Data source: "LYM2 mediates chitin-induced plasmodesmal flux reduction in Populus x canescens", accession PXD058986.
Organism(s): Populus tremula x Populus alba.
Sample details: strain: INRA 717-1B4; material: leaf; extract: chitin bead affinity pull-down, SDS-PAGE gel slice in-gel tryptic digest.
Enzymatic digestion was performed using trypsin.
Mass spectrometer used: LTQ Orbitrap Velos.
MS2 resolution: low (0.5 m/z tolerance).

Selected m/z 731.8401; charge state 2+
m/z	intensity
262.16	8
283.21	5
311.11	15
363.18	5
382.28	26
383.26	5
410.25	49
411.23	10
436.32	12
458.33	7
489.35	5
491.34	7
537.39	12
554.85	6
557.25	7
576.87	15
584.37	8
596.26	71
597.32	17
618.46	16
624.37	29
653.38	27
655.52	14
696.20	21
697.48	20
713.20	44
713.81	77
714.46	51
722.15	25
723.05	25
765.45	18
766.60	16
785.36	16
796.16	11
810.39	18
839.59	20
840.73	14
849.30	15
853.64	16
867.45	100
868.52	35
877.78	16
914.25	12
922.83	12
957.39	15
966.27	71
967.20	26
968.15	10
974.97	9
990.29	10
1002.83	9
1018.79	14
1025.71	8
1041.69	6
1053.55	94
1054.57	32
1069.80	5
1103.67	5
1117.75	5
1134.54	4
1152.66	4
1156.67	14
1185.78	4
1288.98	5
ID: [Gln->pyro-Glu]-QGAAVWGGESTFNR, 99%
Modified residues: cyclisation to pyroglutamate on the N-terminus
Formula: C64H91N19O21
Calculated monoisotopic mass: 1461.6637 Da
Explained intensity: 46%
Bonds covered: 7 of 13
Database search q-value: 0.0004
Marked peaks: a4 283.21, b4 311.11, a5 382.28, b5 410.25, b5 M+1 411.23, y3 436.32, y4 537.39, y10^2+ 576.87, b6 596.26, b6 M+1 597.32, y5 624.37, b7 653.38, p-H2O^2+ 723.05, y7 810.39, y8 867.45, y8 M+1 868.52, y9 1053.55, y9 M+1 1054.57, y10-H2O 1134.54, y10 1152.66